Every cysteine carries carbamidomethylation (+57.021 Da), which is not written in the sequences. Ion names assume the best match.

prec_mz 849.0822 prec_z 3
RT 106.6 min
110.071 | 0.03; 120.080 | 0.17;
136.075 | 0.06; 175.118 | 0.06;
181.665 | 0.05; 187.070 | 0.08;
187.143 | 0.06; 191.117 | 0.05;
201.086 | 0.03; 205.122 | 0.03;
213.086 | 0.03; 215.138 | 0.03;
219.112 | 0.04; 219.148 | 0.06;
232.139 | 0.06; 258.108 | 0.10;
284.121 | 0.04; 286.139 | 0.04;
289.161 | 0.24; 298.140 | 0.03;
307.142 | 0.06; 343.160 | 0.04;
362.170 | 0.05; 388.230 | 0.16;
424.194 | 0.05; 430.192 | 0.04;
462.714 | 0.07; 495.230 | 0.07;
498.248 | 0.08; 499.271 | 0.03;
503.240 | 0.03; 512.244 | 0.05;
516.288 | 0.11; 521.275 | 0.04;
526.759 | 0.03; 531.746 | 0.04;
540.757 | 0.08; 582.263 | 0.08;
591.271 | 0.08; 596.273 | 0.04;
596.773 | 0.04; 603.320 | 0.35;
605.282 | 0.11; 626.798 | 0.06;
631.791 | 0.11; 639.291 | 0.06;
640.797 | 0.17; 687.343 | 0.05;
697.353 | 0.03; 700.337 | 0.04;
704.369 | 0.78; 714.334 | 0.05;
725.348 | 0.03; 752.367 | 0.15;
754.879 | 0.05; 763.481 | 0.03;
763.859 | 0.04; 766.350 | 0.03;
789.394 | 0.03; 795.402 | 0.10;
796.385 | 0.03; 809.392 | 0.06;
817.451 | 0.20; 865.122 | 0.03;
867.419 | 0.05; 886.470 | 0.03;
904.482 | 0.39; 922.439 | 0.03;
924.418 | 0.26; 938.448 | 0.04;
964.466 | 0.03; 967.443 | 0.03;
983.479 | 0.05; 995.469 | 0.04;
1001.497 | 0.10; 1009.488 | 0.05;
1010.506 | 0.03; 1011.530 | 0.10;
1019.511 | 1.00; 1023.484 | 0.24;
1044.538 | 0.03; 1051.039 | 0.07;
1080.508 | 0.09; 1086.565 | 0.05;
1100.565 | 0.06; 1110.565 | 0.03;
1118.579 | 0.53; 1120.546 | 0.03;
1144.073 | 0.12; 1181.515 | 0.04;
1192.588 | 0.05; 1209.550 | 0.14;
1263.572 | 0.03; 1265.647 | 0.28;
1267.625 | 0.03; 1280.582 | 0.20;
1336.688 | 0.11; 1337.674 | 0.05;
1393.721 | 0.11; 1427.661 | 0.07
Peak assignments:
* 175.118 = y1+ +R
* 232.139 = y2+ +G
* 289.161 = y3+ +G
* 388.230 = y4+ +V
* 516.288 = y5+ +Q
* 603.320 = y6+ +S
* 704.369 = y7+ +T
* 817.451 = y8+ +L
* 904.482 = y9+ +S
* 1019.511 = y10+ +D
* 1118.579 = y11+ +V
* 1265.647 = y12+ +F
* 1336.688 = y13+ +A
* 796.385 = y24+++
* 424.194 = b4+
* 495.230 = b5+ +A
* 582.263 = b6+ +S
* 639.291 = b7+ +G
* 752.367 = b8+ +L
* 809.392 = b9+ +G
* 924.418 = b10+ +D
* 462.714 = b10++
* 1023.484 = b11+ +V
* 512.244 = b11++
* 1080.508 = b12+ +G
* 540.757 = b12++
* 1209.550 = b13+ +E
* 605.282 = b13++
* 1280.582 = b14+ +A
* 640.797 = b14++
* 1427.661 = b15+ +F
* 714.334 = b15++
* 763.859 = b16++ +V
* 687.343 = y7-NH3+
* 886.470 = y9-H2O+
* 1001.497 = y10-H2O+
* 1100.565 = y11-H2O+
* 503.240 = b11-H2O++
* 531.746 = b12-H2O++
* 596.273 = b13-H2O++
* 1263.572 = b14-NH3+
* 631.791 = b14-H2O++
* 187.070 = internal GE
* 187.143 = internal LT-CO
* 191.117 = internal AF-CO
* 201.086 = internal EA
* 215.138 = internal LT
* 219.112 = internal AF
* 258.108 = internal GEA
* 286.139 = internal LGD
* 343.160 = internal GLGD
* 362.170 = internal FVD
* 110.071 = imm H
* 120.080 = imm F
* 596.773 = b13-H2O++ isotope
Shortlist:
* GTHQASGLGDVGEAFVDSLTSQVGGR: 0.99
Monoisotopic mass: 2544.2205 Da
Matched intensity: 78%
Bond coverage: 23 of 25
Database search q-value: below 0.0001
Protein's organism: Mycobacterium tuberculosis
Measured neutral mass: 2544.225 Da
Order not shown by the fragments: G1-T2, H3-Q4

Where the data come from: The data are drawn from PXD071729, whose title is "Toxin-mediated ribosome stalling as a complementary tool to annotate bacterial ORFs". Sample from Mycobacterium tuberculosis H37Rv. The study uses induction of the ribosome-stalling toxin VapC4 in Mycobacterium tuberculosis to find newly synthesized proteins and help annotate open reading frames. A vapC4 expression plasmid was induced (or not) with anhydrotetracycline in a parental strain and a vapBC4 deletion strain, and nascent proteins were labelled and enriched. The enzyme used for digestion was trypsin. Measurements were performed with Orbitrap Eclipse as the instrument.